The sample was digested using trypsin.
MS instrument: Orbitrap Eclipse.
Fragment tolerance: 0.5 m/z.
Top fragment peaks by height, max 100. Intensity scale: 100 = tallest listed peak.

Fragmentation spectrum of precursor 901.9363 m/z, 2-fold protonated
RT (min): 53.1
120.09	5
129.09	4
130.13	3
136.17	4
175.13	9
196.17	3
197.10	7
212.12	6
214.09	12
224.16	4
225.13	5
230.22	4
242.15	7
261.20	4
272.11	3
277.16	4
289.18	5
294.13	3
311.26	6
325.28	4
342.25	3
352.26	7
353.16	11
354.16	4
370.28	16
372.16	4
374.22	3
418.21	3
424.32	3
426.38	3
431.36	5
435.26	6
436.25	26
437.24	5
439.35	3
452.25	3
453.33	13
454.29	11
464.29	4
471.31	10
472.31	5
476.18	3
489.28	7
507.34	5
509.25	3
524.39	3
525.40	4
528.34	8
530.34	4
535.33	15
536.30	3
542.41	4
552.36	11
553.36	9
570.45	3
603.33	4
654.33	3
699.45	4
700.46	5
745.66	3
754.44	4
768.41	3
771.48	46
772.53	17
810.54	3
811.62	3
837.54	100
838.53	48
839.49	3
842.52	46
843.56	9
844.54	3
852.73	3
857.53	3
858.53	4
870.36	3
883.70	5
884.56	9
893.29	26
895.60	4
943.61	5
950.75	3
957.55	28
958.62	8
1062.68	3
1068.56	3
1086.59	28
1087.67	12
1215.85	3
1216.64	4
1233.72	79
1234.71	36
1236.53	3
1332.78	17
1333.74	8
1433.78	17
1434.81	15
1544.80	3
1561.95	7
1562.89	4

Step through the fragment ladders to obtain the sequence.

The neutral mass calculated from the precursor m/z 901.9363 and charge 2+ is 1801.858 Da.

y series, read from the C-terminus, starting from water plus a proton (19.018):
y1 175.13: +156.11 = R
y2 289.18: +114.05 = N
y3 418.21: +129.03 = E
y4 489.28: +71.07 = A
y5 603.33: +114.05 = N
y7 771.48: +168.15 = possibly A + P
y8 842.52: +71.04 = A
y9 957.55: +115.03 = D
y10 1086.59: +129.04 = E
y11 1233.72: +147.13 = F
y12 1332.78: +99.06 = V
y13 1433.78: +101.00 = T
y14 1561.95: +128.17 = K/Q
Subtracting the last y ion from MH+: 240.92 = possibly K/Q + L/I

b ladder from the N-terminus, baseline proton = 1.007:
b2 242.15: +241.14 = possibly K/Q + L/I
b3 370.28: +128.13 = K/Q
b4 471.31: +101.03 = T
b5 570.45: +99.14 = V

What the steps support is [gap 241.14](K/Q)TVFEDA[gap 168.15]NAENR; they leave the rest open.

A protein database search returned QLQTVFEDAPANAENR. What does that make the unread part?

QL accounts for the 241.14 gap (calc. 241.143).
PA accounts for the 168.15 gap (calc. 168.090).
The whole peptide comes to 1801.859 Da, against 1801.858 measured.

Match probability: 99%
Matched peaks:
immonium F 120.09
y1 175.13
b2-H2O 224.16
b2-NH3 225.13
b2 242.15
y2 289.18
a3 342.25
b3-H2O 352.26
b3-NH3 353.16
b3 370.28
y3 418.21
b4-H2O 453.33
b4 471.31
y4 489.28
a5 542.41
b5-H2O 552.36
b5 570.45
y5 603.33
b6-H2O 699.45
b6-NH3 700.46
y7-NH3 754.44
y7 771.48
y7 iso1 772.53
y8 842.52
y8 iso1 843.56
parent-H2O^2+ 893.29
b8-H2O 943.61
y9 957.55
y9 iso1 958.62
y10-H2O 1068.56
y10 1086.59
y10 iso1 1087.67
y11-NH3 1216.64
y11 1233.72
y11 iso1 1234.71
y12 1332.78
y12 iso1 1333.74
y13 1433.78
y13 iso1 1434.81
y14-NH3 1544.80
y14 1561.95
y14 iso1 1562.89